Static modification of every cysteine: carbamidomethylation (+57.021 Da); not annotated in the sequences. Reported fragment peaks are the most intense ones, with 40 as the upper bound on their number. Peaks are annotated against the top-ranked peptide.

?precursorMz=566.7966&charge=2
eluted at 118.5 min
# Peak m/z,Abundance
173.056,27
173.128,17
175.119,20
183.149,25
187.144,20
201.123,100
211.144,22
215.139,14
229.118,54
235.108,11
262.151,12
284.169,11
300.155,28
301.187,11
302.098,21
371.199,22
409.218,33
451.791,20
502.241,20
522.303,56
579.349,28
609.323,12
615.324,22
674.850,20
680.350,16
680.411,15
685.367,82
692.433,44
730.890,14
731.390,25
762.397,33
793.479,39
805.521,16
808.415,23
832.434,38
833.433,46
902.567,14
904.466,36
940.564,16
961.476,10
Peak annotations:
284.169 y_2+ +HK
502.241 y_4+ +MS
615.324 y_5+ +I
833.433 y_7+ +AF
904.466 y_8+ +A
229.118 b_2+ +DL
300.155 b_3+ +A
371.199 b_4+ +A
762.397 b_7+ +FIM
201.123 a_2+
Assignment: DLAAFIMSHK
Confidence in the match: 99%
Modifications: none
Bond coverage: 7 of 9
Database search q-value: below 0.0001
Species: Aquifex aeolicus
Apparently also in the isolation window: GDEFYLFSR, 2+, precursor 567.27. Ions: b_2+ 173.056, y_1+ 175.119, y_2+ 262.151, b_3+ 302.098, y_3+ 409.218, y_4+ 522.303, y_5+ 685.367, y_6+ 832.434, y_7+ 961.476

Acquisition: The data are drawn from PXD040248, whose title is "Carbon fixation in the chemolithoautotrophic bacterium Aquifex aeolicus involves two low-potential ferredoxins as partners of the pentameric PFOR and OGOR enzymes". Source organism: Aquifex aeolicus. The proteins underwent trypsin digestion. Which instrument and fragmentation? Q Exactive and HCD.